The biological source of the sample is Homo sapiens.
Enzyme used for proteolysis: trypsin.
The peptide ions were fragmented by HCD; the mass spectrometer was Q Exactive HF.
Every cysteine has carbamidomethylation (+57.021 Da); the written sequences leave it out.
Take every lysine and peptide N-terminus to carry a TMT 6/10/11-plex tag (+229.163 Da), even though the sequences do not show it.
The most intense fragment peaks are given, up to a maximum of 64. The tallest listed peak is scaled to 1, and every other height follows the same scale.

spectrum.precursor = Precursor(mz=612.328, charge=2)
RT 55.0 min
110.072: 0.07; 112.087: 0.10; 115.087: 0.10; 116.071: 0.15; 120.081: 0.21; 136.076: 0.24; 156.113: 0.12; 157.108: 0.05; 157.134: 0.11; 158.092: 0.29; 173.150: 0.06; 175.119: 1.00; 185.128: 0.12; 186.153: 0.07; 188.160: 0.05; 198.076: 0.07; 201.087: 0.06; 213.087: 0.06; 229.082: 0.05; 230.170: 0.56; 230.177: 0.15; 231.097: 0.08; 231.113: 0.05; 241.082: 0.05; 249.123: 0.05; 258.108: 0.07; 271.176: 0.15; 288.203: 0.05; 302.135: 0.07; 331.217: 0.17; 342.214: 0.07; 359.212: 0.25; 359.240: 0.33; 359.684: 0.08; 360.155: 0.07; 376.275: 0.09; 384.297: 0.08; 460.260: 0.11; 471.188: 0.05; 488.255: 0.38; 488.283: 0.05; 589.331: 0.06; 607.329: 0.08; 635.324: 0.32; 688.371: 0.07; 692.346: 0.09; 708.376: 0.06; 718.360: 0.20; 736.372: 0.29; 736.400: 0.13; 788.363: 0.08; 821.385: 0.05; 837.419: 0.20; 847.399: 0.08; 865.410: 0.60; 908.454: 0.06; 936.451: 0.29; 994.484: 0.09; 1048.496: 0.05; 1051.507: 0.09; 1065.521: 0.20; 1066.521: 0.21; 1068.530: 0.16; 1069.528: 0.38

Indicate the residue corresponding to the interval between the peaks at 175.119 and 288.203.
Gap of 113.084 observed, consistent with residue mass 113.084 for leucine or isoleucine (L/I).

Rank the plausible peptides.
EEFTEALR
Estimated probability: 0.99

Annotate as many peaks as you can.
112.087 -> imm. R-NH3 | 120.081 -> imm. F | 157.108 -> y1-H2O | 157.134 -> int. AL-CO | 158.092 -> y1-NH3 | 175.119 -> y1 | 185.128 -> int. AL | 201.087 -> int. EA | 213.087 -> int. TE-H2O | 230.170 -> whole tag | 231.097 -> int. TE | 231.113 -> int. FT-H2O | 249.123 -> int. FT | 271.176 -> y2-NH3 | 288.203 -> y2 | 302.135 -> int. TEA | 331.217 -> a1 | 342.214 -> y3-NH3 | 359.212 -> b1 | 359.240 -> y3 | 460.260 -> a2 | 488.255 -> b2 | 488.283 -> y4 | 589.331 -> y5 | 607.329 -> a3 | 635.324 -> b3 | 708.376 -> a4 | 718.360 -> b4-H2O | 736.372 -> b4 | 736.400 -> y6 | 837.419 -> a5 | 847.399 -> b5-H2O | 865.410 -> b5 | 908.454 -> a6 | 936.451 -> b6

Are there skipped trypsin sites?
No.

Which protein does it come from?
Tripeptidyl-peptidase 2 (TPP2, P29144), residues 1019 to 1026.

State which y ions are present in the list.
y1, y2, y3, y4, y5 and y6.